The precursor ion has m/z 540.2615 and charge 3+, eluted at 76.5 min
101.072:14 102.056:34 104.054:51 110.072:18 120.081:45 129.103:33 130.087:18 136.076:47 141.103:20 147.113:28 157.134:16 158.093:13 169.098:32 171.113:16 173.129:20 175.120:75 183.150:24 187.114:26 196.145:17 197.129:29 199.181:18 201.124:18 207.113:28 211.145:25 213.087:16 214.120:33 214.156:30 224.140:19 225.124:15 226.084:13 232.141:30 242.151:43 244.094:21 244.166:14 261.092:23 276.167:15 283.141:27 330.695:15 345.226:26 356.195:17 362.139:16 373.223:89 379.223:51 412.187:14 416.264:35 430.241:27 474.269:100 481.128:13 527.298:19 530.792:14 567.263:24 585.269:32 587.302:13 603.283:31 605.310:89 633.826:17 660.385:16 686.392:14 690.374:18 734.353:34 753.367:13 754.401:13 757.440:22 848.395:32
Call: QLMETPANEMTPTR
Estimated probability: 99%
Chemical formula: C66H111N19O24S2
Precursor error: +8.4 ppm
Explained intensity: 54%
From protein: Cytosol aminopeptidase (LAP3, P28838)
Residues: 201-214
Residues whose order the peaks leave open: Q1-L2, M3-T5, P6-A7
Explained peaks: 101.072 [a1], 102.056 [imm E], 104.054 [imm M], 141.103 [int. PA-CO], 158.093 [y1-NH3], 169.098 [int. PA], 175.120 [y1], 187.114 [y3++], 214.156 [a2], 224.140 [b2-H2O], 225.124 [b2-NH3], 226.084 [int. NE-H2O], 242.151 [b2], 244.094 [int. NE], 261.092 [int. ME], 276.167 [y2], 283.141 [int. PAN], 356.195 [y3-NH3], 362.139 [int. MET], 373.223 [y3], 412.187 [int. PANE], 474.269 [y4], 585.269 [b5-H2O], 587.302 [y5-H2O], 603.283 [b5], 605.310 [y5], 734.353 [y6], 753.367 [b7-H2O], 848.395 [y7]

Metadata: Source organism: Homo sapiens. Sample details: method: Q Exactive, LC-MS/MS. The proteins underwent trypsin digestion. Fragmentation = HCD.